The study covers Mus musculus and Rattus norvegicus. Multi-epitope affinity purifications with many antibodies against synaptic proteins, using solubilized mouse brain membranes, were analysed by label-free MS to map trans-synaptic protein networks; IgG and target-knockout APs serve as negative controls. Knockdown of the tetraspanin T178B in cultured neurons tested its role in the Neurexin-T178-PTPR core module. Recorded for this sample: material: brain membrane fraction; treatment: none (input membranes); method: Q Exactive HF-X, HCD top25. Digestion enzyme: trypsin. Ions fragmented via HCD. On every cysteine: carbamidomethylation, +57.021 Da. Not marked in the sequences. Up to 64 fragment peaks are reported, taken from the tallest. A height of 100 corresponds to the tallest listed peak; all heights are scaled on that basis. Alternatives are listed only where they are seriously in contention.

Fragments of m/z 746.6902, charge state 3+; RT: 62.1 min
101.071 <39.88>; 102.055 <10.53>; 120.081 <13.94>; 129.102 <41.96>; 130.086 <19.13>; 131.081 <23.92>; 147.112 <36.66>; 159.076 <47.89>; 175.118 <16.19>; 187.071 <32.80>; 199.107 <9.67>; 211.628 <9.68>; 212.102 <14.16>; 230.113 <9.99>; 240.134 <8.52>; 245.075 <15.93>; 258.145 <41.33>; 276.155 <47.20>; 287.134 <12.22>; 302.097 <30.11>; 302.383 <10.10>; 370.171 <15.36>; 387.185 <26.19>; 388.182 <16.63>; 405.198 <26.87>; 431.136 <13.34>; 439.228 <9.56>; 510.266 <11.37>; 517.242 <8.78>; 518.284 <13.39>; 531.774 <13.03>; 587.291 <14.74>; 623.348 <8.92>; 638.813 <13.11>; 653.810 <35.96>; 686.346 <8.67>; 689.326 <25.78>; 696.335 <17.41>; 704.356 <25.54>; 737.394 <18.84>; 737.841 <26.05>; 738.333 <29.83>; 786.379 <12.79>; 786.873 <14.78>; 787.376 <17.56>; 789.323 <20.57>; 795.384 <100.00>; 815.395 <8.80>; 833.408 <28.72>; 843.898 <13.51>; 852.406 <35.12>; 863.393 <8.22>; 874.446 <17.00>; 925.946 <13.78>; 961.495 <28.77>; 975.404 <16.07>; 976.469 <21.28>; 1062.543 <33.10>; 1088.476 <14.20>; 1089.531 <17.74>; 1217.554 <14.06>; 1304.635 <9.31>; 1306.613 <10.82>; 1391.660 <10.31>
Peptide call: SAQTFNPTSSQNTHNLATYR (prob. 0.99)
Formula: C94H144N30O34
Backbone bonds with an ion: 14 of 19
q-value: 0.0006
Source protein: Isoform 3 of Glutamate receptor 4 (Gria4, P19493-3)
Protein's organism: Rattus norvegicus
Measured neutral mass: 2237.049 Da
Order taken from the database: S1-A2, P7-T8, S10-Q11, N12-T13, T18-Y19
Ions assigned: {"795.384": "y14++", "159.076": "b2", "101.071": "immonium Q", "852.406": "y15++", "131.081": "a2", "976.469": "y17++", "737.394": "y6", "1089.531": "y9", "787.376": "y14-NH3++ isotope", "696.335": "y12++", "874.446": "y7", "388.182": "b4", "175.118": "y1", "370.171": "b4-H2O", "786.873": "y14-NH3++", "212.102": "internal-NP", "120.081": "immonium F", "925.946": "y16++", "843.898": "y15-NH3++", "786.379": "y14-H2O++", "287.134": "b3", "510.266": "y4", "1391.660": "y12", "230.113": "internal-QT", "199.107": "internal-PT", "439.228": "y3", "1304.635": "y11", "623.348": "y5", "517.242": "b5-H2O"}
Likely interfering peptide: DADETKEWIEEK, 2+, precursor 746.84. Ions: y1 147.112, b2 187.071, y2 276.155, b3 302.097, y3 405.198, b4 431.136, y4 518.284, y5 704.356, b7 789.323, y6 833.408, y7 961.495, b8 975.404, y8 1062.543, b9 1088.476, y10 1306.613